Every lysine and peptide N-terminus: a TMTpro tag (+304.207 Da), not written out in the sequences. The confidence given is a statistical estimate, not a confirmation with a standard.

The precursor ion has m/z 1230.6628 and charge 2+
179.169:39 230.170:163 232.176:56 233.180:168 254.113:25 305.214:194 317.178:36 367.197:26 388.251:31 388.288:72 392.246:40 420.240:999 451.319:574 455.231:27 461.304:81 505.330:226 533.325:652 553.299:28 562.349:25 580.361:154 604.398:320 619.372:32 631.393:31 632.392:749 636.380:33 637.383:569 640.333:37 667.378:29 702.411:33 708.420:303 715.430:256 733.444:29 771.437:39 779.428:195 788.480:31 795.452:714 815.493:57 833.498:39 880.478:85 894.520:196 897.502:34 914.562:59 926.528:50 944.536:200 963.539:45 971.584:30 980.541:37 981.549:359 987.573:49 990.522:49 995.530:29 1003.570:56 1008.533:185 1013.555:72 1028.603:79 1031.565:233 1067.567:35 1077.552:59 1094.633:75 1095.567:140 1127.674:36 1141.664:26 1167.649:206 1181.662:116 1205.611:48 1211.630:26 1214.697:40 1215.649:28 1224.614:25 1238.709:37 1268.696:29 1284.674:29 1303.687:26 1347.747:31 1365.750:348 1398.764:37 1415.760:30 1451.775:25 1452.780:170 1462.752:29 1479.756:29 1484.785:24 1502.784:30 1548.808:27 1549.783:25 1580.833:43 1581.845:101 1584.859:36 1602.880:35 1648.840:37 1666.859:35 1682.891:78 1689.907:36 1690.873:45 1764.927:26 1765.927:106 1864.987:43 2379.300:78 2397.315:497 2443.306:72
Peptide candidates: {"DIVM[+15.9949]TQSPSSLSVSAGEK": "99%"}
Molecular formula: C92[13C]14H180N22[15N]4O37S
Calculated mass: 2459.3075 Da
Precursor error: +1.5 ppm
Backbone bonds with an ion: 17 of 17
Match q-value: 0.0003
Species: Mus musculus
Precursor neutral mass: 2459.311 Da
Order taken from the database: none
Fragment matches:
whole tag: 305.214
a1: 392.246
b1: 420.240
y1: 451.319
a2: 505.330
b2: 533.325
y2-H2O: 562.349
y2: 580.361
a3: 604.398
y3-H2O: 619.372
b3: 632.392
y3: 637.383
y4: 708.420
b4-CH4SO: 715.430
b4: 779.428
y5: 795.452
b5: 880.478
y6: 894.520
b6-CH4SO: 944.536
y7-H2O: 963.539
a6: 980.541
y7: 981.549
b6-H2O: 990.522
b6: 1008.533
b7-CH4SO: 1031.565
a7: 1067.567
b7-H2O: 1077.552
y8: 1094.633
b7: 1095.567
y9: 1181.662
b9-CH4SO: 1215.649
y10: 1268.696
y11-H2O: 1347.747
y11: 1365.750
b11-CH4SO: 1415.760
a11: 1451.775
y12: 1452.780
b11-NH3: 1462.752
b11: 1479.756
b12-NH3: 1549.783
y13: 1580.833
b13-NH3: 1648.840
y15-CH4SO: 1764.927

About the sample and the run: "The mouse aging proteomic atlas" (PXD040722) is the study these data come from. Taxonomy: Mus musculus. Sample details: strain: C57BL/6J; genotype: wild type; mixed in run: ages 6, 15, 24 and 30 months. Proteolytic enzyme: trypsin. Acquired on Orbitrap Fusion Lumos.